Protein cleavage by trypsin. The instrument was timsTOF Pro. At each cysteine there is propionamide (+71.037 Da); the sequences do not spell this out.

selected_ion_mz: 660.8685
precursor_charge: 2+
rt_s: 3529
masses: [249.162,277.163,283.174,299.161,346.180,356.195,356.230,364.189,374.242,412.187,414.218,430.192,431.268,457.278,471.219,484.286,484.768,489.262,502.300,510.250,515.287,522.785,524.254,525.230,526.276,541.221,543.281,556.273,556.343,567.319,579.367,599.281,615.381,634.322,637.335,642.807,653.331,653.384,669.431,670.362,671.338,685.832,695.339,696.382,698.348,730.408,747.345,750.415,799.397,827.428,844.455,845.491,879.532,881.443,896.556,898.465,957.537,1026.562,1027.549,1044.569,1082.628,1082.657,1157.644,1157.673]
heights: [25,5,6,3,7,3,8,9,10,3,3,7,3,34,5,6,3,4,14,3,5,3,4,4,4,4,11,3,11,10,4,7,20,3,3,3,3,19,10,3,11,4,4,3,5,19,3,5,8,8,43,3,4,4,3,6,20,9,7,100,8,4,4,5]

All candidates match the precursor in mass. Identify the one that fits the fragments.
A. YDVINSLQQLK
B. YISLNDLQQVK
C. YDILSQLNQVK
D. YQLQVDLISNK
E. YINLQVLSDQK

B. The b and y ion matches total 1 for A, 10 for B, 2 for C, 1 for D and 3 for E.

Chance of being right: 99%
Labelled peaks:
a2: 249.16
b3-H2O: 346.18
int. QQV: 356.20
y3-H2O: 356.23
b3: 364.19
y3: 374.24
y7-NH3++: 414.22
int. SLND: 430.19
int. NDLQ: 471.22
y4-H2O: 484.29
y4: 502.30
y9++: 522.79
y5: 615.38
y6: 730.41
y7-NH3: 827.43
y7: 844.46
y8: 957.54
y9-H2O: 1026.56
y9-NH3: 1027.55
y9: 1044.57
y10: 1157.64